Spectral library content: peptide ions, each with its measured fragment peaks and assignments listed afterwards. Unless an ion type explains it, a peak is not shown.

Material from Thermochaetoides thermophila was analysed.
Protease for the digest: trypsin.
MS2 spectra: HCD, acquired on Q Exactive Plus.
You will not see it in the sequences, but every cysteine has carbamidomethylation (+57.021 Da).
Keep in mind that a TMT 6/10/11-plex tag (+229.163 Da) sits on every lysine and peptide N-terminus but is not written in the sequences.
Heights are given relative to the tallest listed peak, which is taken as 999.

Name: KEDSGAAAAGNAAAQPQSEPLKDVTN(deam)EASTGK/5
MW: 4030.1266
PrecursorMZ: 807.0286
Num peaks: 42
115.09 56 int AA-CO
143.08 57 int AA
226.12 159 int QP
230.17 123 intact tag
243.11 81 int AGN
313.15 61 int PQS
416.25 81 b3 2+
433.30 91 y2
442.19 71 int PQSE
523.80 81 b6 2+
534.34 101 y3
559.31 314 b7 2+
594.83 721 b8 2+
621.38 129 y4
630.35 433 b9 2+
658.86 644 b10 2+
683.43 90 int PLKD
692.41 207 y5
715.88 999 b11 2+
742.40 57 b12-H2O 2+
751.40 725 b12 2+
754.07 73 y17 3+
778.41 103 b13-NH3 2+
786.92 496 b13 2+
804.95 74 y11 2+
821.46 296 y6
822.44 377 b14 2+
831.50 49 b3
886.47 187 b15 2+
910.01 665 y13 2+
936.48 213 y7
974.54 86 y14 2+
1018.05 292 y15 2+
1037.53 175 y8
1082.07 58 y16 2+
1117.62 74 b7
1121.60 80 y17-H2O 2+
1130.60 893 y17 2+
1136.59 107 y9
1186.13 56 y18-NH3 2+
1251.62 60 y10
1439.76 67 b23-NH3 2+
Match confidence: confident, 99%